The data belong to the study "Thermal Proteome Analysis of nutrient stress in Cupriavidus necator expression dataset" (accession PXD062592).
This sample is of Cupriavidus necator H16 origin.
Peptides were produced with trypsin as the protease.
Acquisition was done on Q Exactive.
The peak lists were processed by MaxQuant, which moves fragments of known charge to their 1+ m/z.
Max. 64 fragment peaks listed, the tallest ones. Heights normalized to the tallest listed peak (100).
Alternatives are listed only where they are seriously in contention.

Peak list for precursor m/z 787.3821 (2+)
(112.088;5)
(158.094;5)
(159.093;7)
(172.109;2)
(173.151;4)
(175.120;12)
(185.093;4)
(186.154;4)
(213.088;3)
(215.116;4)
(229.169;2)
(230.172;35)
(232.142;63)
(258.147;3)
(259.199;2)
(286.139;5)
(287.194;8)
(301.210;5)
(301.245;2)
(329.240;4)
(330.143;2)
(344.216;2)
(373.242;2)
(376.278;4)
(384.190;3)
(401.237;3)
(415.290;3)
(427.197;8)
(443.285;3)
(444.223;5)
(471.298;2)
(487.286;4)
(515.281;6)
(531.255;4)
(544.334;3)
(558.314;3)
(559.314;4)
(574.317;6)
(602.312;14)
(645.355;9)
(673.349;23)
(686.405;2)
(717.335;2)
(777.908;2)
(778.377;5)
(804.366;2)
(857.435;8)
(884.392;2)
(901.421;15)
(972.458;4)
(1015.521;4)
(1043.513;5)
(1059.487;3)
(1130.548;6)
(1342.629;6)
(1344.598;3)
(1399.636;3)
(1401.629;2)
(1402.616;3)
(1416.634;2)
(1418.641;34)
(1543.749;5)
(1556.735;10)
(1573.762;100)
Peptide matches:
- (tmt)-GNNSAPSWSPDGR | firm, 99%
Modified residues: a TMT 6/10/11-plex tag on the N-terminus
Chemical formula: C63[13C]4H101N20[15N]O23
Calculated monoisotopic mass: 1572.7484 Da
Error: +0.8 ppm
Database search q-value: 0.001
Protein match: Tol-Pal system protein TolB (tolB, Q0K7W5)
Protein's organism: Cupriavidus necator
Explained peaks: 112.088 is Imm-R-NH3; 158.094 is y1-NH3; 159.093 is Imm-W; 175.120 is y1; 185.093 is internal PS; 213.088 is internal PD; 215.116 is y2-NH3; 230.172 is whole tag; 232.142 is y2; 259.199 is a1; 287.194 is b1; 330.143 is y3-NH3; 373.242 is a2; 401.237 is b2; 427.197 is y4-NH3; 444.223 is y4; 487.286 is a3; 515.281 is b3; 531.255 is y5; 574.317 is a4; 602.312 is b4; 645.355 is a5; 673.349 is b5; 717.335 is y6; 778.377 is parent-H2O++; 804.366 is y7; 857.435 is b7; 884.392 is y8-NH3; 901.421 is y8; 972.458 is y9; 1015.521 is a8; 1043.513 is b8; 1059.487 is y10; 1130.548 is b9; 1342.629 is b11; 1573.762 is parent